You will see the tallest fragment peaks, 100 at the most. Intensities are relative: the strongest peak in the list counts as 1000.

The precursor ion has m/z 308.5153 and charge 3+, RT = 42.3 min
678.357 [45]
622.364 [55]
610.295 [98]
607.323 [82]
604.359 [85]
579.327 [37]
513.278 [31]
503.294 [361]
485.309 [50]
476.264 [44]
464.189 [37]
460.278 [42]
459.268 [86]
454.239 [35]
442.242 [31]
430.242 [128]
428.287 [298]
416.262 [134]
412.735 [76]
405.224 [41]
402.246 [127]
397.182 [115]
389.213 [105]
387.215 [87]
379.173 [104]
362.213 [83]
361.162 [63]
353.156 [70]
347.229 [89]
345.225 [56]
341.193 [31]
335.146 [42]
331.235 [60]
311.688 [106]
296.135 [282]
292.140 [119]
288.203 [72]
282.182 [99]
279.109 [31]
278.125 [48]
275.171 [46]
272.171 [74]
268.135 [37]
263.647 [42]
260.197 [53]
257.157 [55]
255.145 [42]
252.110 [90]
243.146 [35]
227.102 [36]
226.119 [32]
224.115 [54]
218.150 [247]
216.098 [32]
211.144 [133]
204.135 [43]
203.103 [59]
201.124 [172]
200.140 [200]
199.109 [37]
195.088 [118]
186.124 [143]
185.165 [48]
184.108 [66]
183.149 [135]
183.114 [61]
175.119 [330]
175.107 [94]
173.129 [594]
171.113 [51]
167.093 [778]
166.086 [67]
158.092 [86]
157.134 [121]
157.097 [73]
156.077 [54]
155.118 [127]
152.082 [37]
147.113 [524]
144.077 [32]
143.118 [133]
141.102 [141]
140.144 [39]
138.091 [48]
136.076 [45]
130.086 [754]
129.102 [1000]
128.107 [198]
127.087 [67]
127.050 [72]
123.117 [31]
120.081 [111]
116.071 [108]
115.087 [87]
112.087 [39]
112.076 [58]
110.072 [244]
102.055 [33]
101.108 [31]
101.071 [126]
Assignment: VTTH[Carbamidomethyl]PLAK [medium]
Neutral mass: 922.524 Da
Explained peaks: 101.108 (imm(K)) | 110.072 (imm(H)) | 129.102 (y1-18) | 130.086 (y1-17) | 147.113 (y1) | 173.129 (a2) | 183.114 (b2-18) | 200.140 (y2-18) | 201.124 (b2) | 218.150 (y2) | 282.182 (int(PLA)) | 311.688 (y5(2+)) | 331.235 (y3) | 362.213 (y6(2+)) | 379.173 (int(TTH[Carbamidomethyl]-18)) | 389.213 (b7(2+)) | 397.182 (int(TTH[Carbamidomethyl])) | 405.224 (int(H[Carbamidomethyl]PL)) | 412.735 (y7(2+)) | 428.287 (y4) | 476.264 (int(H[Carbamidomethyl]PLA)) | 622.364 (y5)

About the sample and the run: The sample was obtained from Homo sapiens. Conditions of this sample: material: skin stratum corneum (tape strip); clinical group: actinic keratosis lesion. The digestion used trypsin. Instrument: Q Exactive; fragmentation: HCD.